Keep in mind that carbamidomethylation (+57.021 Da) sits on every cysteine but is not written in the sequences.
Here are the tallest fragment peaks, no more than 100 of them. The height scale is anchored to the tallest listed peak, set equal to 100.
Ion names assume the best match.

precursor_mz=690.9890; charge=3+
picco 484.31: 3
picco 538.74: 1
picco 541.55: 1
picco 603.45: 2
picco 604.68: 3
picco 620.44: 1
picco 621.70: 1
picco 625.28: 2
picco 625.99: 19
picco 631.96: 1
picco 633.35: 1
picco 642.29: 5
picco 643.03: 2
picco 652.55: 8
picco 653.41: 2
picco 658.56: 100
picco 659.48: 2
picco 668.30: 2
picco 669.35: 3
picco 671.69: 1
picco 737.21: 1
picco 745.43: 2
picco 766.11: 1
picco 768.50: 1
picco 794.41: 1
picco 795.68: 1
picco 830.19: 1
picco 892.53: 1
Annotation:
669.35,y6
625.28,y11^2
484.31,b4
604.68,y12-98^2
658.56,precursor-98^3
Possible identities: {"RLVDS[Phospho]DGS[Phospho]LAEVPKEAPK": 0.90}
Modifications: phosphorylation on S5 and phosphorylation on S8; Error: +0.8 ppm; Backbone bonds with an ion: 3 of 17; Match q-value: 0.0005; From protein: Metalloreductase STEAP3 (Steap3, Q8CI59); Location: 13-30; Observed mass: 2069.945 Da; Stretches of unproven order: R1-D4, S5-G7, S8-V12, P13-K18

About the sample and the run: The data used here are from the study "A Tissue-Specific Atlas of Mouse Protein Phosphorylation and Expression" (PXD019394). Material from Mus musculus was analysed. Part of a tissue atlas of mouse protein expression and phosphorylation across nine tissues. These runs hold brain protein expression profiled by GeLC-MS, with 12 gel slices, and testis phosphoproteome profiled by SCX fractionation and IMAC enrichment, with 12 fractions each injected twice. The sample: run type: fraction series; material: testis; extract: phosphopeptides, SCX-IMAC enrichment; fraction: 10. Enzyme used for proteolysis: trypsin. The instrument was LTQ Orbitrap, and the fragmentation method was CID. Low-resolution MS/MS; allow 0.5 m/z on fragment masses.